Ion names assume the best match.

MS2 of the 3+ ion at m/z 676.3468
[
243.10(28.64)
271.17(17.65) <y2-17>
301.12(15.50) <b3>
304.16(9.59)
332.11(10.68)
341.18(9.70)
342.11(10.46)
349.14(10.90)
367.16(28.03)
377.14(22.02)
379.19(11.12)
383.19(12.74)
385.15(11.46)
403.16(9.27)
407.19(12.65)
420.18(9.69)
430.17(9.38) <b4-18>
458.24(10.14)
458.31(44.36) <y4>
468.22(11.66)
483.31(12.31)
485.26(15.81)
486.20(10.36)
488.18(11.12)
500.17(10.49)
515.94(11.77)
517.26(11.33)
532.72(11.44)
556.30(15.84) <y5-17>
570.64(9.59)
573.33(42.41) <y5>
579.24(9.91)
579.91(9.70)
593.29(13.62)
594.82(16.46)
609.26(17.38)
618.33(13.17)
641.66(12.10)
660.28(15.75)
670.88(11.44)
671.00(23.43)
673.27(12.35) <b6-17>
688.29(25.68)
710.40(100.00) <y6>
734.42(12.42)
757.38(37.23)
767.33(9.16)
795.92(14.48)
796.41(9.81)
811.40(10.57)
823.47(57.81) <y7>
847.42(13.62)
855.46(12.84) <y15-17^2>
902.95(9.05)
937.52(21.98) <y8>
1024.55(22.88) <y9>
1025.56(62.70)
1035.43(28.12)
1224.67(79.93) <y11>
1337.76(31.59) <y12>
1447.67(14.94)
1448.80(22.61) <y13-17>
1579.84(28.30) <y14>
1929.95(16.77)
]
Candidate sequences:
#1 ANDFNQLSLSNIHDGIIR: very strong, 99%
PTMs: none | Formula: C87H139N27O29 | Bonds covered: 10 of 17 | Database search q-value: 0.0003 | Species: Mus musculus

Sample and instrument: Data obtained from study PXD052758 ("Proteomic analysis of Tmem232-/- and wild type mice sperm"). Species sampled: Mus musculus. The sample: material: sperm from caudal epididymis; time: 8 weeks old; multiplexed genotypes: Tmem232 knockout and wild type. The protease used was trypsin. Run on timsTOF Pro. The software merged each recognised isotope cluster into one peak at charge 1.